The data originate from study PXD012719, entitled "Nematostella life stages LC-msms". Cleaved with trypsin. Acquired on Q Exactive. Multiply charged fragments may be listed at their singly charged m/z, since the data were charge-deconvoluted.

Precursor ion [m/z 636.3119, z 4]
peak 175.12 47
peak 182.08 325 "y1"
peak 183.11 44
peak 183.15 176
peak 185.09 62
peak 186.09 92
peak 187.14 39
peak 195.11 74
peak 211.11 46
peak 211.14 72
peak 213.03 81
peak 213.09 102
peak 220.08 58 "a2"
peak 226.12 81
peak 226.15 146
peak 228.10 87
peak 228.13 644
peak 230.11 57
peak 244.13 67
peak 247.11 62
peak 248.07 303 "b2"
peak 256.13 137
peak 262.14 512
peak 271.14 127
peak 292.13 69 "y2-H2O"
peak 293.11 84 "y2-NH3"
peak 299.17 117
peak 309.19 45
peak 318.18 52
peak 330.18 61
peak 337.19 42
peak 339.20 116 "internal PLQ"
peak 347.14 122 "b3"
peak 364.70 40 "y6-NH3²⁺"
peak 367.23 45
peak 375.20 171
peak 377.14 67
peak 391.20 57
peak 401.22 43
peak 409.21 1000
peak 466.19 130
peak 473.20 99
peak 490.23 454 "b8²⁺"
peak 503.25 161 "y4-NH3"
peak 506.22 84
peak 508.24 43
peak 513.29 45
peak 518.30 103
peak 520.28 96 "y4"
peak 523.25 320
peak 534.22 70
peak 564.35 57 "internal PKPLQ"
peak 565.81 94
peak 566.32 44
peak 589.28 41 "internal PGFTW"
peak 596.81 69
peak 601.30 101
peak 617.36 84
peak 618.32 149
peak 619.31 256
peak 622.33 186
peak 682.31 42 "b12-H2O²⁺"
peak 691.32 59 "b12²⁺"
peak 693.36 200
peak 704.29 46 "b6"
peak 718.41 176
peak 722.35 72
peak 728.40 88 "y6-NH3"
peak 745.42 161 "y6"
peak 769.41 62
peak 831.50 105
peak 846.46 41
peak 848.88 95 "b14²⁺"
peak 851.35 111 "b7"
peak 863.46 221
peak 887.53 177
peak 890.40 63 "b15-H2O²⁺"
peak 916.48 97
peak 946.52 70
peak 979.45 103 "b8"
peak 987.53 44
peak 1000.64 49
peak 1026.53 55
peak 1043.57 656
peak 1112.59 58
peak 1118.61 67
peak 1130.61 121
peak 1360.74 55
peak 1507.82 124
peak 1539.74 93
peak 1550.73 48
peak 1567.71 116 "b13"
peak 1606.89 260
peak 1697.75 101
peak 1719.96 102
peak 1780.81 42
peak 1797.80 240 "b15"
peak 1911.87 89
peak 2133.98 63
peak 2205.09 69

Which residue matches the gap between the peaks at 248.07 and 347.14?
With a residue mass of 99.07, valine (V) matches the gap of 99.07.

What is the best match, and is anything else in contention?
SC(cam)VYGHFKPGFTWETPKPLQY
Reliability: 99%

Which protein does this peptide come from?
S-adenosylmethionine synthase (NEMVEDRAFT_v1g237177, A7SEP5), residues 387 to 407.